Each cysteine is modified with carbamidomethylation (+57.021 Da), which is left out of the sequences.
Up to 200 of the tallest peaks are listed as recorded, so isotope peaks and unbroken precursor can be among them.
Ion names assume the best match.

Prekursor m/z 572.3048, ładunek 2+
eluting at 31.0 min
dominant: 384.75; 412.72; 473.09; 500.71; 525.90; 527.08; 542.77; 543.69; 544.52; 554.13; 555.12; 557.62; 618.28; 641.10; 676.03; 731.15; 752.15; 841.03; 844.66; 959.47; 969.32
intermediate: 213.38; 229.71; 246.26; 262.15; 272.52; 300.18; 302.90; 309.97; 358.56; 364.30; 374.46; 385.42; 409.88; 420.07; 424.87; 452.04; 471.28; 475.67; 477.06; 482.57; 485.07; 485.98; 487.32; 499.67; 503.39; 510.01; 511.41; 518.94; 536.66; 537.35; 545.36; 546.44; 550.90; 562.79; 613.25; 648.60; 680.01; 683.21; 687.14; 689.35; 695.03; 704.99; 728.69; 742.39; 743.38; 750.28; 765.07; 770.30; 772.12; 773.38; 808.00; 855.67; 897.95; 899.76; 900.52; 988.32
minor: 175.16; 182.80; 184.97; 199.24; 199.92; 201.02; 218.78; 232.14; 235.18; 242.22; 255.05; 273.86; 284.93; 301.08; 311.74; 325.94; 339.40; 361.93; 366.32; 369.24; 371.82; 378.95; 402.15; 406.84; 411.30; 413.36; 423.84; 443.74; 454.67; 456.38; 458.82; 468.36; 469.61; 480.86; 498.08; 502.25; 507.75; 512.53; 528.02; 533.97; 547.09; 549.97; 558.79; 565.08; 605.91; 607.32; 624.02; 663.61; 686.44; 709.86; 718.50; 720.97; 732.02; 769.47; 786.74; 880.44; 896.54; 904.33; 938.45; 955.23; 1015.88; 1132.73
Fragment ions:
| m/z | ion |
|---|---|
| 175.16 | y1 +R |
| 302.90 | y3 +GA |
| 618.28 | y6 +DEA |
| 731.15 | y7 +L |
| 959.47 | y9 +DI |
| 536.66 | y10++ +I |
| 184.97 | b2 +AI |
| 300.18 | b3 +D |
| 641.10 | b6 +ILD |
| 770.30 | b7 +E |
| 969.32 | b10 +AGA |
| 284.93 | y3-H2O |
| 752.15 | b7-H2O |
| 732.02 | y7 isotope |
Best hit: AIDILDEAGAR (0.99)
Formula: C48H82N14O18; Calculated monoisotopic mass: 1142.5932 Da; Explained intensity: 19%; Cleavages seen: 9 of 10; Protein match: ATPase AAA-2 domain protein (Amuc_0059, B2ULB6); Taxon: Akkermansia muciniphila; Order not shown by the fragments: G9-A10

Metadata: Sample: Akkermansia muciniphila ATCC BAA-835. Digest: trypsin. Acquisition: CID on LTQ Orbitrap. Fragment masses are of low resolution, good to about 0.5 m/z.